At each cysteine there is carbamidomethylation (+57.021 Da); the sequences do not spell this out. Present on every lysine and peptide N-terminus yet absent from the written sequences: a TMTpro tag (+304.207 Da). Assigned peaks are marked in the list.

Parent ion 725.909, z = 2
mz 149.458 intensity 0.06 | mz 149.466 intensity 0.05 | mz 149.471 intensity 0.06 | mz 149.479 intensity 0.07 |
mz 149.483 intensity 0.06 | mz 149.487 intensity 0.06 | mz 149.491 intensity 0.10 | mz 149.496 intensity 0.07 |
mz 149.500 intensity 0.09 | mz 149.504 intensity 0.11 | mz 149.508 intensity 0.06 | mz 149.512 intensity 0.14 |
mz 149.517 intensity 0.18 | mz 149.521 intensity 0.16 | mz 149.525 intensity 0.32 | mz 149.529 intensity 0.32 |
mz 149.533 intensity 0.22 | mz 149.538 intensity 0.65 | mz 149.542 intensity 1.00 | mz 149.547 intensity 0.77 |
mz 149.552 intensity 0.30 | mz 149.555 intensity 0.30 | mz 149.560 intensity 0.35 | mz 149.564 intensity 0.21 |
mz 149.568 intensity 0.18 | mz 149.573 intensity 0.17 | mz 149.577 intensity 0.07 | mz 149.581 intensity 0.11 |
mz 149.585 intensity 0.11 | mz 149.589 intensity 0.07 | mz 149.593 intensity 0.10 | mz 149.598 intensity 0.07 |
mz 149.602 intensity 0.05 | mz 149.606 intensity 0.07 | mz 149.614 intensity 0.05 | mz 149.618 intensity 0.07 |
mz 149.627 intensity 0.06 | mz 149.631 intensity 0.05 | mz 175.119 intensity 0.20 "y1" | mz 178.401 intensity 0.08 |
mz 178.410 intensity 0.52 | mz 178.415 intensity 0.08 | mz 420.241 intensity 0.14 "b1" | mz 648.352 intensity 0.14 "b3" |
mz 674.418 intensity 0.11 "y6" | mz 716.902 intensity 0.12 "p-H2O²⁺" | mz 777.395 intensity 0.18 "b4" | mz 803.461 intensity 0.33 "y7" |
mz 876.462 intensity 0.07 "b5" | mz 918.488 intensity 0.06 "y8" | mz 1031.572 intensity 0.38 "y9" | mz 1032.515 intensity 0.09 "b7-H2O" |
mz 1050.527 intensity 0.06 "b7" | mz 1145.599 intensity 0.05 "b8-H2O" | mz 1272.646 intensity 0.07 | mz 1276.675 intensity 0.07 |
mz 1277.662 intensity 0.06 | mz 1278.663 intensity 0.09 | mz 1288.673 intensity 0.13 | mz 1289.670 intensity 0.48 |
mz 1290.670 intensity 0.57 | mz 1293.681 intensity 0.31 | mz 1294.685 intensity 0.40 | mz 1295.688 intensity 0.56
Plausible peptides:
1. DIDEVSSLLR	0.99
Modifications: only the fixed ones | Formula: C56[13C]7H108N14[15N]2O22 | Monoisotopic mass: 1449.8000 Da | Bonds covered: 7 of 9 | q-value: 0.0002 | Protein: T-complex protein 1 subunit theta (CCT8, P50990) | Species: Homo sapiens | Residues the ladder does not order: none

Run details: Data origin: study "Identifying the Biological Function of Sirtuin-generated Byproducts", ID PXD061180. Origin (species): Homo sapiens. The sample: strain: HCT116; material: cell lysate; extract: soluble fraction after 48-58 °C heat gradient; multiplexed treatments: water control, O-acetyl-ADP-ribose, ADP-ribose, nicotinamide, NAD, AMP (1 mM each). Protein digestion was performed with trypsin. Which instrument and fragmentation? Orbitrap Fusion Lumos and HCD.